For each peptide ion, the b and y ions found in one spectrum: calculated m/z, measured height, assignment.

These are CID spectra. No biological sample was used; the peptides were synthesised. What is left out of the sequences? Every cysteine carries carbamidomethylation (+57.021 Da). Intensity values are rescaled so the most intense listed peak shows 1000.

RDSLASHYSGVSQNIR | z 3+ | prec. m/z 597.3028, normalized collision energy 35
175.119|36 y1
180.087|5 b3²⁺
272.135|47 b2
272.148|47 b5²⁺
288.203|24 y2
309.172|20 y5²⁺
359.167|27 b3
384.193|831 b7²⁺
387.217|68 y7²⁺
402.246|94 y3
465.725|719 b8²⁺
472.251|99 b4
509.241|586 b9²⁺
512.265|166 y9²⁺
530.305|292 y4
537.752|374 b10²⁺
543.289|354 b5
580.794|331 y10²⁺
587.286|813 b11²⁺
617.337|426 y5
624.310|72 y11²⁺
630.321|530 b6
694.831|79 b13²⁺
716.371|132 y13²⁺
716.405|132 y6
751.853|170 b14²⁺
759.887|119 y14²⁺
767.379|399 b7
773.426|492 y7
808.395|235 b15²⁺
817.400|39 y15²⁺
860.458|1000 y8
930.443|421 b8
1017.475|23 b9
1023.522|350 y9
1160.581|2 y10
1173.565|16 b11
1247.613|3 y11

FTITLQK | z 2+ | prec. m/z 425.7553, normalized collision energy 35
147.113|26 y1
249.123|376 b2
275.171|16 y2
301.697|22 y5²⁺
352.221|8 y6²⁺
362.207|9 b3
388.255|49 y3
463.255|19 b4
489.303|246 y4
576.339|12 b5
602.387|1000 y5
703.435|129 y6
704.398|55 b6

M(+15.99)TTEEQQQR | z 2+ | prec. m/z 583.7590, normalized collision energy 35
175.119|109 y1
249.090|600 b2
303.178|462 y2
350.138|65 b3
409.194|9 y6²⁺
431.236|607 y3
479.181|214 b4
559.295|638 y4
608.223|149 b5
688.337|767 y5
736.282|225 b6
817.380|825 y6
864.340|181 b7
918.428|1000 y7
992.399|227 b8
1019.475|135 y8

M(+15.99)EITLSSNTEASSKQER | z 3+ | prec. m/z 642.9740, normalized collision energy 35
216.614|1 y3²⁺
277.085|99 b2
304.162|4 y2
324.177|4 y5²⁺
367.693|5 y6²⁺
390.169|194 b3
403.212|8 y7²⁺
432.220|12 y3
491.217|33 b4
518.257|10 y9²⁺
560.315|14 y4
575.278|32 y10²⁺
604.301|22 b5
618.794|84 y11²⁺
647.347|4 y5
662.310|184 y12²⁺
691.333|7 b6
718.852|243 y13²⁺
734.379|12 y6
748.351|7 b14²⁺
769.376|1000 y14²⁺
778.365|4 b7
805.416|12 y7
812.380|3 b15²⁺
825.918|618 y15²⁺
876.901|2 b16²⁺
890.440|46 y16²⁺
892.408|2 b8
934.459|4 y8
993.456|1 b9
1035.506|3 y9
1122.498|5 b10
1149.549|3 y10
1193.535|1 b11
1280.568|1 b12
1323.614|2 y12
1495.694|1 b14

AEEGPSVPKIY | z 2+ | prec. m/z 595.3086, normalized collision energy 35
182.081|21 y1
201.087|58 b2
295.165|42 y2
310.194|1 y5²⁺
330.130|30 b3
387.151|30 b4
402.237|30 y7²⁺
423.260|35 y3
430.747|5 y8²⁺
448.230|11 b9²⁺
484.204|10 b5
495.269|135 y9²⁺
504.772|137 b10²⁺
520.313|1000 y4
559.790|11 y10²⁺
571.236|23 b6
619.381|43 y5
670.304|350 b7
706.413|12 y6
767.357|10 b8
803.466|153 y7
860.488|132 y8
895.452|55 b9
989.530|69 y9
1008.536|100 b10
1118.573|1 y10